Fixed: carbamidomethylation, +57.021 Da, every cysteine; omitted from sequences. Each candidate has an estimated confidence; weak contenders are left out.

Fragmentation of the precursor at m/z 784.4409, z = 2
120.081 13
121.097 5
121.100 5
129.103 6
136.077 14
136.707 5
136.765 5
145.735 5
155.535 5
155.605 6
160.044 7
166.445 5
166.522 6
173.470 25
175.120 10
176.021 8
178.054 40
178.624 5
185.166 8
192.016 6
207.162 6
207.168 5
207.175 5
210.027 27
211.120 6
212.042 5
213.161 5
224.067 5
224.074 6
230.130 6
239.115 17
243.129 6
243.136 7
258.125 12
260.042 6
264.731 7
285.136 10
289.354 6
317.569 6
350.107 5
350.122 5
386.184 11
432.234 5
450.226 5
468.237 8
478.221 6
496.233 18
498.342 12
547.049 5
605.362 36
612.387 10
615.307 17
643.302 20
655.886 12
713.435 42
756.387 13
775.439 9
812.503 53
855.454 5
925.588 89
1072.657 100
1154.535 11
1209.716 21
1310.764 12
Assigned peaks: [(120.081, "immonium F"), (175.120, "y1"), (185.166, "int. LV-CO"), (211.120, "int. TH-CO"), (213.161, "int. LV"), (230.130, "a2"), (239.115, "int. TH"), (258.125, "b2"), (285.136, "int. HF"), (386.184, "int. THF"), (468.237, "a4"), (478.221, "b4-H2O"), (496.233, "b4"), (498.342, "y4"), (605.362, "y10++"), (612.387, "y5"), (615.307, "a5"), (643.302, "b5"), (655.886, "y11++"), (713.435, "y6"), (756.387, "b6"), (775.439, "precursor-H2O++"), (812.503, "y7"), (855.454, "b7"), (925.588, "y8"), (1072.657, "y9"), (1209.716, "y10"), (1310.764, "y11")]
Suggested sequence: AWTHFLVTNPIIR
How sure: 99%
Elemental formula: C75H114N20O17
Theoretical neutral mass: 1566.8671 Da
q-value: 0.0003
Order taken from the database: A1-W2, P10-I12

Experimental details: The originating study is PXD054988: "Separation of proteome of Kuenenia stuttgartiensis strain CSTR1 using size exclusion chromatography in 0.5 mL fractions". The analysed material came from Candidatus Kuenenia stuttgartensis. The sample: run type: fraction series; strain: CSTR1; material: cell extract; extract: size exclusion fraction F3 (0.5 mL); fraction: F3. The protease here was trypsin. Run on Orbitrap Fusion, fragmented with HCD.